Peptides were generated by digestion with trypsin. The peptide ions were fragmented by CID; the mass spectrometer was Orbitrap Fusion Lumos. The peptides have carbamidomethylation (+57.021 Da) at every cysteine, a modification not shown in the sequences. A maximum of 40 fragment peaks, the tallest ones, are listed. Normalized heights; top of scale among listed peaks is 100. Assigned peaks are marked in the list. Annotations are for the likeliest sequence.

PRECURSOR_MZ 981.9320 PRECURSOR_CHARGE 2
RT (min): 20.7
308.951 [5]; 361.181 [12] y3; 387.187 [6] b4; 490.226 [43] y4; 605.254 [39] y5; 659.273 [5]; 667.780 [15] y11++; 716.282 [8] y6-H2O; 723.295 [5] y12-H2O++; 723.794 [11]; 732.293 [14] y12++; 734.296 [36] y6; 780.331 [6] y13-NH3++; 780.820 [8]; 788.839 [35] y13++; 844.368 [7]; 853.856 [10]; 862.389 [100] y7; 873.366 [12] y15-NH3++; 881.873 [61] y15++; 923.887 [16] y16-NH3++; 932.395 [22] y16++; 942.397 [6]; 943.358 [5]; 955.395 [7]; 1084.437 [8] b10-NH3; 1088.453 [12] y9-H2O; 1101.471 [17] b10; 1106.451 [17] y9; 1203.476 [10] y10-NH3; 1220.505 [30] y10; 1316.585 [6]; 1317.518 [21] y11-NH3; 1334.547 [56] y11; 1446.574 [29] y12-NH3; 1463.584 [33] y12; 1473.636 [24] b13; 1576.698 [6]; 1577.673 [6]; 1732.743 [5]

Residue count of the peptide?
Its length is 17 residues.

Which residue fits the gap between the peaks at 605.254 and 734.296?
Taking the difference yields 129.042, in agreement with glutamate (E), residue mass 129.043.

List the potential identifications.
VTGEIENNEDKEDEEGR, 0.99

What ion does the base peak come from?
What appears at m/z 862.389 is y7, namely the last 7 residues (KEDEEGR), charge 1+.

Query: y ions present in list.
y3, y4, y5, y6, y7, y9, y10, y11, y12, y13, y15 and y16.